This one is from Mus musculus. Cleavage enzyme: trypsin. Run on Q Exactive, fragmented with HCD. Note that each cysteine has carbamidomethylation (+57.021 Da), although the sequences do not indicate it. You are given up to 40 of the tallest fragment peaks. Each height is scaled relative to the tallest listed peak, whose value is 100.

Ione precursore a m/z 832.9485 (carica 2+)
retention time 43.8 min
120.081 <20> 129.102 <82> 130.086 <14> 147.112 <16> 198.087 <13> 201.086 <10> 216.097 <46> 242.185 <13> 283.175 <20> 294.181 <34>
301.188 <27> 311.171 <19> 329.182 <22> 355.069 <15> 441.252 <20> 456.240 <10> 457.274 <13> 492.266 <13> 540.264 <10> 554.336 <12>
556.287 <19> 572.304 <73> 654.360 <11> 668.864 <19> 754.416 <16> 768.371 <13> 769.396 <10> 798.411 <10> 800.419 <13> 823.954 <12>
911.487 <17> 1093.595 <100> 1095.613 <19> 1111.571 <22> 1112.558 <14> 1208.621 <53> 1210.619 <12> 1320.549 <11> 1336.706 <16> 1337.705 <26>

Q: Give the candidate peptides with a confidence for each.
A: AGSLKDPEIAELFFK (confidence 0.99)

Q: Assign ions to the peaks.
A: {"imm F": 120.081, "y1-18": 129.102, "y1-17": 130.086, "y1": 147.112, "b3-18": 198.087, "internal AE": 201.086, "b3": 216.097, "internal LK": 242.185, "y2": 294.181, "a4": 301.188, "b4-18": 311.171, "b4": 329.182, "y3": 441.252, "b9^2": 456.240, "b5": 457.274, "internal PEIAE": 540.264, "y4": 554.336, "b11^2": 556.287, "b6": 572.304, "y11^2": 668.864, "y6": 754.416, "b8": 798.411, "precursor-18^2": 823.954, "b9": 911.487, "y9": 1093.595, "b11": 1111.571, "y10": 1208.621, "y11": 1336.706}

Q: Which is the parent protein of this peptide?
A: Serine/threonine-protein kinase TAO1 (Taok1, Q5F2E8), residues 7 to 21.

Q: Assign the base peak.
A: m/z 1093.595 is assigned as y9, that is, the last 9 residues (PEIAELFFK), charge 1+.